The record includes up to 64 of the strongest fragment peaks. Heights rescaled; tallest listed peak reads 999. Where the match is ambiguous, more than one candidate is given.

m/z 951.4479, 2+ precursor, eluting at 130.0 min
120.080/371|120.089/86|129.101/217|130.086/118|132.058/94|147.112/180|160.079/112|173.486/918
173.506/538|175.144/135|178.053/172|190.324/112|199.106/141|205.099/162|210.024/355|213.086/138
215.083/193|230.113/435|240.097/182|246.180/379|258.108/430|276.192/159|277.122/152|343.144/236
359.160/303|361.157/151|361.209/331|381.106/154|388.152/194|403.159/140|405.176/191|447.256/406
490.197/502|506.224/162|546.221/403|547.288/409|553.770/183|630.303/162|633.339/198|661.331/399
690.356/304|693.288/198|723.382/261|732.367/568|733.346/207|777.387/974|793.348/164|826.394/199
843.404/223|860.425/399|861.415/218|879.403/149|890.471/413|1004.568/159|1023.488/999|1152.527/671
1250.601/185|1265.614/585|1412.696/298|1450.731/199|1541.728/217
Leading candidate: MTQEFLEYQANWDVK
Estimated probability: 0.90
Mods: none
Theoretical neutral mass: 1900.8665 Da
Mass error: +7.7 ppm
Explained intensity: 51%
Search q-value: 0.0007
Organism: Mus musculus
Neutral mass: 1900.881 Da
Order not shown by the fragments: M1-Q3
Ions assigned: 120.080 [immonium F] | 129.101 [y1-H2O] | 130.086 [y1-NH3] | 147.112 [y1] | 205.099 [a2] | 215.083 [b2-H2O] | 230.113 [internal-TQ] | 240.097 [internal-QE-H2O] | 246.180 [y2] | 258.108 [internal-QE] | 343.144 [b3-H2O] | 361.157 [b3] | 361.209 [y3] | 405.176 [internal-QEF] | 490.197 [b4] | 506.224 [internal-TQEF] | 547.288 [y4] | 661.331 [y5] | 732.367 [y6] | 826.394 [y13-H2O^2+] | 843.404 [y7-NH3] | 860.425 [y7] | 1023.488 [y8] | 1152.527 [y9] | 1265.614 [y10] | 1412.696 [y11] | 1541.728 [y12]

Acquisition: Organism(s): Mus musculus. Cleaved with trypsin. Instrument: Orbitrap Fusion Lumos; fragmentation: HCD.